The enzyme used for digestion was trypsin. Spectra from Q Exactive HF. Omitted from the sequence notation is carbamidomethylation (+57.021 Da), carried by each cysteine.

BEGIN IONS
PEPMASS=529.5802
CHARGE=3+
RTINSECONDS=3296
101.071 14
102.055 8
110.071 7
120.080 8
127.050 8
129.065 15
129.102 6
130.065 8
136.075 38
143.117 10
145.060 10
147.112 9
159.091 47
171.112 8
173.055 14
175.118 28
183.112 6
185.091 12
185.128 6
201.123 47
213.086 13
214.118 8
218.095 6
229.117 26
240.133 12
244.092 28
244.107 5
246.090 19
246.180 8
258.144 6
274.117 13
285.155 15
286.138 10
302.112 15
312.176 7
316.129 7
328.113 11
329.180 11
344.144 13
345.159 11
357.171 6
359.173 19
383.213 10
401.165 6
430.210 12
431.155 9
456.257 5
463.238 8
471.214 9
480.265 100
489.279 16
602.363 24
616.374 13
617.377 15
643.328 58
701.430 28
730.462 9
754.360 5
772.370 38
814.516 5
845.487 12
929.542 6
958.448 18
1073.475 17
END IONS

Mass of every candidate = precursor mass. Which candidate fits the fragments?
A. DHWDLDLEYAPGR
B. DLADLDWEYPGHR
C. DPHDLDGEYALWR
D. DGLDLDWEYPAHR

D

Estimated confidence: almost certain, 99%
Labelled peaks: y4 at 480.265; y5 at 643.328; LD-CO internal at 201.123; imm W at 159.091; imm Y at 136.075; y6 at 772.370; y1 at 175.118; LD internal at 229.117; y7 at 958.448; y8 at 1073.475; DW internal at 302.112; b2 at 173.055; DLD internal at 344.144; DW-CO internal at 274.117; b3 at 286.138; GL-CO internal at 143.117; y3 at 383.213; a2 at 145.060; DWE internal at 431.155; y7-NH3(2+) at 471.214; imm E at 102.055; y4-NH3 at 463.238; GL internal at 171.112; imm H at 110.071; WE internal at 316.129; y2 at 312.176; a3 at 258.144; b4 at 401.165; y6-H2O at 754.360